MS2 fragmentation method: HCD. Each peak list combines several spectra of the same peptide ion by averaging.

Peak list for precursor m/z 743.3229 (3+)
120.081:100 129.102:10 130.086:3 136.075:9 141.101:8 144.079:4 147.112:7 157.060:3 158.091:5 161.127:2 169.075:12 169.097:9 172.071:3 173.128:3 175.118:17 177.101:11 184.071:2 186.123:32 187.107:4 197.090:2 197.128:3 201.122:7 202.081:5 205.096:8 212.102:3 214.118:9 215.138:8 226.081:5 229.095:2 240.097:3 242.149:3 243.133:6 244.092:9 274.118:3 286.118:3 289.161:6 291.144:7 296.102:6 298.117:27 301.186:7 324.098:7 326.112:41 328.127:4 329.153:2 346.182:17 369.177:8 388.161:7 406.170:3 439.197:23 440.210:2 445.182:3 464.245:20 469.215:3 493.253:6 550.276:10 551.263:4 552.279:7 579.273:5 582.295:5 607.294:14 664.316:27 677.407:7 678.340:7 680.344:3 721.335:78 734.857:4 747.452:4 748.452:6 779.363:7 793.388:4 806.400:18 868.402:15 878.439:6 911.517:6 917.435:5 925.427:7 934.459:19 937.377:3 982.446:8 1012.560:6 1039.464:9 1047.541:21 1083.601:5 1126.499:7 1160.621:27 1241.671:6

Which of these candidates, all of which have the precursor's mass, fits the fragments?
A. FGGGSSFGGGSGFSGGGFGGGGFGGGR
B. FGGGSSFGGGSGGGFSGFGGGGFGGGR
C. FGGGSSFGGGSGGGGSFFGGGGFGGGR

A, which is FGGGSSFGGGSGFSGGGFGGGGFGGGR. Match counts for b and y ions: 15 for A, 12 for B and 12 for C.

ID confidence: high
Peak assignments: 120.08 is F immonium | 158.09 is y1-NH3 | 172.07 is GGG internal | 175.12 is y1 | 177.10 is a2 | 184.07 is GGS-H2O internal | 202.08 is GGS internal | 205.10 is b2 | 229.10 is GGGG internal | 289.16 is y3 | 329.15 is y4-NH3 | 346.18 is y4 | 388.16 is b5-H2O | 406.17 is b5 | 493.25 is y5 | 550.28 is y6 | 607.29 is y7 | 664.32 is y8 | 721.34 is y9 | 868.40 is y10 | 925.43 is y11 | 937.38 is b12-H2O | 982.45 is y12 | 1039.46 is y13 | 1126.50 is y14